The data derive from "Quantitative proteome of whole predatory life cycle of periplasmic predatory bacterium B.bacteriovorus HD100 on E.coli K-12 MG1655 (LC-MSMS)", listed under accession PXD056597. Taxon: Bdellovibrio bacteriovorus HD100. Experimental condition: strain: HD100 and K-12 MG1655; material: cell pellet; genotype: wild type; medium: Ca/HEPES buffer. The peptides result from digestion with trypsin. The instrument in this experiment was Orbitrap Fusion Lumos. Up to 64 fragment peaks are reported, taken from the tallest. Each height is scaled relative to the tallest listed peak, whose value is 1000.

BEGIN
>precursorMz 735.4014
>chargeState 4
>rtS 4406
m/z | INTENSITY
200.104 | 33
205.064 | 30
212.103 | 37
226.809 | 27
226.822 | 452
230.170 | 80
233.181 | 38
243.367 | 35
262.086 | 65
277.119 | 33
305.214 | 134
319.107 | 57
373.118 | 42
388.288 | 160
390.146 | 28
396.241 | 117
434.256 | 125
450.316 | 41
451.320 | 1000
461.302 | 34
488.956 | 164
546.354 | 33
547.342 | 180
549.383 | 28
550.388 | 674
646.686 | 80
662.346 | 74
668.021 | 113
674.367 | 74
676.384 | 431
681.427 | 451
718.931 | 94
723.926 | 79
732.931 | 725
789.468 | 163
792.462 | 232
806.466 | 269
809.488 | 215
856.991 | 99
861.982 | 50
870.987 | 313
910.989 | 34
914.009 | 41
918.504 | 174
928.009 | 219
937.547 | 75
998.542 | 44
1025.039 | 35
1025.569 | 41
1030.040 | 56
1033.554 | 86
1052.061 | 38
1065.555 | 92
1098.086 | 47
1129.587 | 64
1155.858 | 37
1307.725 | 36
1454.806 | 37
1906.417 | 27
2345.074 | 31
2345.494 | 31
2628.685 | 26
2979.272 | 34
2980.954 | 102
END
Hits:
1) [+304.2071]-EIELENK[+304.2071]FENM[+15.9949]GAQMVK[+304.2071] - 0.99
Precursor mass error: +0.1 ppm | Intensity explained: 71% | Backbone bonds with an ion: 15 of 16 | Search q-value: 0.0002 | From protein: Chaperonin GroEL (groEL, Q6MRI1) | Position in protein: 58-74 | Protein's organism: Bdellovibrio bacteriovorus | Neutral mass: 2937.576 Da | Order taken from the database: N6-K7
What each peak is: internal-AQ at 200.104, internal-M[+15.9949]G at 205.064, internal-NM[+15.9949] at 262.086, internal-FE at 277.119, tag ion at 305.214, internal-NM[+15.9949]G at 319.107, internal-NM[+15.9949]GA at 390.146, b1 at 434.256, y1 at 451.320, b2 at 547.342, y2 at 550.388, y12+++ at 674.367, b3 at 676.384, y3 at 681.427, b7-H2O++ at 723.926, b7++ at 732.931, b4 at 789.468, y4-NH3 at 792.462, b8++ at 806.466, y4 at 809.488, b9-H2O++ at 861.982, b9++ at 870.987, b5 at 918.504, b10++ at 928.009, y6 at 937.547, b12++ at 1030.040, b13++ at 1065.555, b14++ at 1129.587